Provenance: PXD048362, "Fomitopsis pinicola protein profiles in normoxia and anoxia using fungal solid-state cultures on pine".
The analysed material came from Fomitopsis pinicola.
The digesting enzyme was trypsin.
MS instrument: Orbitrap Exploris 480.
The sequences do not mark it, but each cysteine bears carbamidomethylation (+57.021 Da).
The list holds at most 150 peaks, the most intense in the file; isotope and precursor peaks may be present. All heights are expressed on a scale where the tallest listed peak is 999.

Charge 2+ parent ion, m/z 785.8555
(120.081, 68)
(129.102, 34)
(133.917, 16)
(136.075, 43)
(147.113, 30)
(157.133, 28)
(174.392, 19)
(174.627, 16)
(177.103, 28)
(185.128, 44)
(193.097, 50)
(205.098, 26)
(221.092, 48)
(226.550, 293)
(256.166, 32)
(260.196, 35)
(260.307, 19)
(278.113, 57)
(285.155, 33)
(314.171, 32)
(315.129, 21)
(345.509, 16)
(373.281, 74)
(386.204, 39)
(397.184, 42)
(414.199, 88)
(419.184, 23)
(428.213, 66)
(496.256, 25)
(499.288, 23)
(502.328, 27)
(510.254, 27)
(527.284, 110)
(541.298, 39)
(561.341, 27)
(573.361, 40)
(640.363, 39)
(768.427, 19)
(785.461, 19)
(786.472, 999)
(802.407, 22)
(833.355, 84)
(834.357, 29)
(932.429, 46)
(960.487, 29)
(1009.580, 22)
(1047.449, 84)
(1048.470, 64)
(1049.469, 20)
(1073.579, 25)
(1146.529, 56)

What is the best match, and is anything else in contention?
#1 GYGFVDVGDEEQQK [99%]

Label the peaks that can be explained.
mz,ion
120.081,Imm-F
129.102,y1-H2O
136.075,Imm-Y
147.113,y1
193.097,a2
221.092,b2
278.113,b3
314.171,internal VDV
386.204,y3-NH3
833.355,y7
834.357,y7 iso1
932.429,y8
1047.449,y9
1146.529,y10

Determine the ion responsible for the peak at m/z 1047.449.
The signal at m/z 1047.449 is annotated y9: the last 9 residues (DVGDEEQQK), charge 1+.

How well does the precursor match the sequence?
Calculated m/z 785.8546 implies an error of +1.1 ppm.